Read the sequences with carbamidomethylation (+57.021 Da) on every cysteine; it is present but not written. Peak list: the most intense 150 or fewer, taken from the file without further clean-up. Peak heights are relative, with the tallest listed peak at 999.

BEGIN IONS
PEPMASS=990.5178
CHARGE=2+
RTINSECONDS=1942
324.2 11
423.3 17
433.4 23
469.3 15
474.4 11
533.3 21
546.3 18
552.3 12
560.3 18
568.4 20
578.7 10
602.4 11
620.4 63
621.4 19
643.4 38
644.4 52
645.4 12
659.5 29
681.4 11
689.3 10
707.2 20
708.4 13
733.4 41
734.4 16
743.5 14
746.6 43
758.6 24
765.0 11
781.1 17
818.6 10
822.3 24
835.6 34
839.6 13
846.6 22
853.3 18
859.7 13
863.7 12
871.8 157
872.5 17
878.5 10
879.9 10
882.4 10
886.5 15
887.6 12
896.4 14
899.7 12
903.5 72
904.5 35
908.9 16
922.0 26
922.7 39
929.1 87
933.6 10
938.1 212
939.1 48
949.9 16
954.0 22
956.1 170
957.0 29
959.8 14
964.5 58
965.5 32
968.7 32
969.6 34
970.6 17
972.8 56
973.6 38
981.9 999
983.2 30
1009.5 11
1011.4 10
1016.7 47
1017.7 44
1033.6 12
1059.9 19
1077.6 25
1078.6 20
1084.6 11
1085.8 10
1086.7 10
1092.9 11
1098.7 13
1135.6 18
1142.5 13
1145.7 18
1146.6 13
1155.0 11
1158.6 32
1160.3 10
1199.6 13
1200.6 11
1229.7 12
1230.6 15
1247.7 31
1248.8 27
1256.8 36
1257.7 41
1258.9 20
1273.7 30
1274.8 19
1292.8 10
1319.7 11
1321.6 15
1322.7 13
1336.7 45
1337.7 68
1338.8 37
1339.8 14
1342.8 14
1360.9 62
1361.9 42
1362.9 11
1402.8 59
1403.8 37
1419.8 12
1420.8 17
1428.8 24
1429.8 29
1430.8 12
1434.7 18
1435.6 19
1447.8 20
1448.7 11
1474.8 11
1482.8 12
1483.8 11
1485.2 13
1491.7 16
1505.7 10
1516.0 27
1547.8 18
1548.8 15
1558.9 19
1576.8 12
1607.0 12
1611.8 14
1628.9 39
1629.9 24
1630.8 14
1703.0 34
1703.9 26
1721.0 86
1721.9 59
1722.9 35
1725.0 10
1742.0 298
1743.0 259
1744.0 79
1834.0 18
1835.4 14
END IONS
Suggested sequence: HTPEIEQELGLLSGTDLK (99%)
Elemental formula: C86H142N22O31 | Calculated monoisotopic mass: 1979.0211 Da | Precursor error: -0.0 ppm | Source protein: N-acetyl-gamma-glutamyl-phosphate reductase (argC, A0AAC9W4J3) | Residues: 211-228 | Neutral mass: 1979.021 Da | Residues whose order the peaks leave open: H1-T2, P3-E4, G14-D16, L17-K18
Marked peaks:
533.3 → y5
620.4 → y6
621.4 → y6 M+1
733.4 → y7
734.4 → y7 M+1
758.6 → y14^2
835.6 → b7
846.6 → y8
871.8 → y16^2
903.5 → y9
904.5 → y9 M+1
964.5 → b8
965.5 → b8 M+1
981.9 → prec-H2O^2
1016.7 → y10
1077.6 → b9
1078.6 → b9 M+1
1247.7 → b11
1248.8 → b11 M+1
1256.8 → y12-NH3
1273.7 → y12
1274.8 → y12 M+1
1360.9 → b12
1361.9 → b12 M+1
1402.8 → y13
1403.8 → y13 M+1
1429.8 → b13-H2O
1516.0 → y14
1703.0 → b16-H2O
1721.0 → b16
1721.9 → b16 M+1
1742.0 → y16
1743.0 → y16 M+1

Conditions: The material is from Eubacterium limosum. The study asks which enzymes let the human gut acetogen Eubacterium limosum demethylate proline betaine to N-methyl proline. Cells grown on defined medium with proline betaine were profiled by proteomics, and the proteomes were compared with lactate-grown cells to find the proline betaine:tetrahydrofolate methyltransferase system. Sample conditions: strain: ATCC 8486; material: cells; medium: defined medium with 50 mM proline betaine; treatment: growth substrate proline betaine. Digestion: trypsin. For these measurements the instrument was Orbitrap Fusion. Fragment masses are of low resolution, good to about 0.5 m/z.